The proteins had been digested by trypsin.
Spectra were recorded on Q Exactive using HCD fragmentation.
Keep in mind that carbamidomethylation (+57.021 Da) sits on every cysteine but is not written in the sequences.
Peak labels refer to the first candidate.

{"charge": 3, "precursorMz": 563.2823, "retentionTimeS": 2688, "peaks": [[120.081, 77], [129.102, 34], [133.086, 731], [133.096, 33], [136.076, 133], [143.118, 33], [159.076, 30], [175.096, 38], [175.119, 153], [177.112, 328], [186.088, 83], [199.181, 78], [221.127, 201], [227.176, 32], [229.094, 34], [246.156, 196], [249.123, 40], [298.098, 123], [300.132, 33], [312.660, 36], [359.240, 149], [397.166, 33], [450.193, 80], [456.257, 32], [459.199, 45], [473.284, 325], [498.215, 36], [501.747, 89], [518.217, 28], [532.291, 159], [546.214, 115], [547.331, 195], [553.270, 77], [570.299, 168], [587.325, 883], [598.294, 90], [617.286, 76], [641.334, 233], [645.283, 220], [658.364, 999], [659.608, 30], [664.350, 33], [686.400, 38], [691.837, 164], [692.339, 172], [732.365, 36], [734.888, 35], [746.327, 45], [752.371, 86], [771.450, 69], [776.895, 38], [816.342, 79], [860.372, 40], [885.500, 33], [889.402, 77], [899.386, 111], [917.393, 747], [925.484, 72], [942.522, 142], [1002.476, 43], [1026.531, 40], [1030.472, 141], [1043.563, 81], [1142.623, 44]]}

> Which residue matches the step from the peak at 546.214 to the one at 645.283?
gap=99.069; residue=valine (V); residue mass=99.068

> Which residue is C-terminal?
It is arginine (R).

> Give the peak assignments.
175.119 y1 +R; 246.156 y2 +A; 359.240 y3 +L; 473.284 y4 +N; 587.325 y5 +N; 658.364 y6 +A; 771.450 y7 +L; 885.500 y9 +GG; 942.522 y10 +G; 1043.563 y11 +T; 1142.623 y12 +V; 249.123 b2 +TF; 546.214 b4 +CH; 645.283 b5 +V; 746.327 b6 +T; 860.372 b8 +GG; 917.393 b9 +G; 459.199 b9²⁺; 1030.472 b10 +L; 456.257 y4-NH3; 570.299 y5-NH3; 641.334 y6-NH3; 925.484 y10-NH3; 1026.531 y11-NH3; 899.386 b9-H2O; 450.193 b9-H2O²⁺; 221.127 a2; 518.217 a4; 617.286 a5; 889.402 a9; 1002.476 a10; 159.076 internal-TG; 186.088 internal-AN; 229.094 internal-NN; 298.098 internal-CH; 300.132 internal-ANN; 397.166 internal-CHV; 498.215 internal-CHVT; 120.081 imm F

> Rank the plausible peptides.
TFCHVTGGGLANNLAR
Reliability: 0.99
Alternatives: none